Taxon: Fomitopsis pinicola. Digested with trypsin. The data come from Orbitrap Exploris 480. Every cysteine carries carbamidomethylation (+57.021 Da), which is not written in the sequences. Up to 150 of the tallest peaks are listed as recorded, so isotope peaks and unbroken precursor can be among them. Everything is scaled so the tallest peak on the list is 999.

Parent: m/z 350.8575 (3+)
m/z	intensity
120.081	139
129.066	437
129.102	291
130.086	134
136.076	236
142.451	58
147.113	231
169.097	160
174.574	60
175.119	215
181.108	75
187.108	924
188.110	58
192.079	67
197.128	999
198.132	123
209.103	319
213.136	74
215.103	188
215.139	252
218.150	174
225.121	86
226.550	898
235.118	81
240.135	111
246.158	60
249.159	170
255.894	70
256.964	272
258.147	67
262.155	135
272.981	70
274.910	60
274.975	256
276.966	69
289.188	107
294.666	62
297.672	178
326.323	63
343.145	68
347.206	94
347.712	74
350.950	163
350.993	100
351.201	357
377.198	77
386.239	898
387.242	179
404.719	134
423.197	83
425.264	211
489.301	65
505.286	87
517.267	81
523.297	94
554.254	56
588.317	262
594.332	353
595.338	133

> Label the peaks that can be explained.
y1 147.11 | y2 218.15 | y3 289.19 | y4 386.24 | y5 523.30 | y5^2 262.16 | y6 594.33 | y6^2 297.67 | y7^2 347.21 | y8^2 404.72 | y1-H2O 129.10 | y1-NH3 130.09 | b2-H2O 225.12 | a2 215.14 | internal PAA 240.14 | internal DVAH 423.20 | y4 iso1 387.24 | y6 iso1 595.34

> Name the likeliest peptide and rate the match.
EIDVAHPAAK
Match probability: 0.99
Alternative assignments: -

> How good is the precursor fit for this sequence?
Theoretical m/z = 350.8575, thus error = +0.1 ppm.

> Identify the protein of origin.
T-complex protein 1 subunit gamma (DAEQUDRAFT_722064, A0A165THD1, Daedalea quercina), residues 71 to 80 (other genes whose proteins hold it: 1).